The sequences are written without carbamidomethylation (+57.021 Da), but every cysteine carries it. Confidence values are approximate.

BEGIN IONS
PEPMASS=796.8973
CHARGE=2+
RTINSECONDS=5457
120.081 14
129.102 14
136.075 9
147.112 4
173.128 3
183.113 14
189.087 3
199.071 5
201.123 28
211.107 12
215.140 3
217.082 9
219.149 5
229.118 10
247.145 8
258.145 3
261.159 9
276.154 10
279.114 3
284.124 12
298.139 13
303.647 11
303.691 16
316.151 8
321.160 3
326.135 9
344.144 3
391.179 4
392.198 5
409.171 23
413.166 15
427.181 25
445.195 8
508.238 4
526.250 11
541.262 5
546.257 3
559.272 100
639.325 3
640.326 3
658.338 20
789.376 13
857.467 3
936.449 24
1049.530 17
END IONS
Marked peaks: 147.11 y1 +K; 276.15 y2 +E; 391.18 y3 +D; 559.27 y5 +PA; 658.34 y6 +V; 789.38 y7 +M; 936.45 y8 +F; 1049.53 y9 +L; 229.12 b2 +EV; 344.14 b3 +D; 445.20 b4 +T; 129.10 y1-H2O; 258.15 y2-H2O; 541.26 y5-H2O; 640.33 y6-H2O; 211.11 b2-H2O; 326.14 b3-H2O; 427.18 b4-H2O; 526.25 b5-H2O; 639.33 b6-H2O; 201.12 a2; 316.15 a3; 189.09 internal DT-CO; 199.07 internal DT-H2O; 217.08 internal DT; 261.16 internal LF; 279.11 internal FM; 284.12 internal PAD; 392.20 internal LFM; 413.17 internal PADE; 120.08 F immonium
Peptide call: EVDTVLFMVPADEK
Certainty: near certain
Modifications: none; Chemical formula: C71H113N15O24S; Calculated mass: 1591.7804 Da; Taxon: Streptococcus mutans; Measured neutral mass: 1591.780 Da

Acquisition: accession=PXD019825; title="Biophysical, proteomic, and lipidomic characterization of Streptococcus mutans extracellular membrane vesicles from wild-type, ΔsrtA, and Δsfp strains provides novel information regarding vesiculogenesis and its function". Species of origin: Streptococcus mutans serotype C. Recorded for this sample: material: cytoplasmic membrane; medium: Terleckyj defined medium; genotype: wild type. The digesting enzyme was trypsin. Data acquired on Q Exactive HF.